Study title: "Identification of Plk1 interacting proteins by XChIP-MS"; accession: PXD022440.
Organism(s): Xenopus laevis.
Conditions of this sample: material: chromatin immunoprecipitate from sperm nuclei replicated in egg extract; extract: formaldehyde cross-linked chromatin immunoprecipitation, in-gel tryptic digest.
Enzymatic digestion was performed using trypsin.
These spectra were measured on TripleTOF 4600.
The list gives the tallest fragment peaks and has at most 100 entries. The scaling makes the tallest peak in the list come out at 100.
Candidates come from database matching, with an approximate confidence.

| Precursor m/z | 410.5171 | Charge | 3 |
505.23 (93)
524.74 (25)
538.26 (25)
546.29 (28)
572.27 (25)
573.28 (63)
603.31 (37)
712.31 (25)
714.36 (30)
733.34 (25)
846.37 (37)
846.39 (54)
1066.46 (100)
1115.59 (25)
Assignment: YGYNEGHSFR
Posterior probability: 0.90
Formula: C55H72N16O17
Error: +2.7 ppm
Peak identities: 1066.46 is y9, 505.23 is y8++, 846.39 is y7, 603.31 is y5, 524.74 is y9-H2O++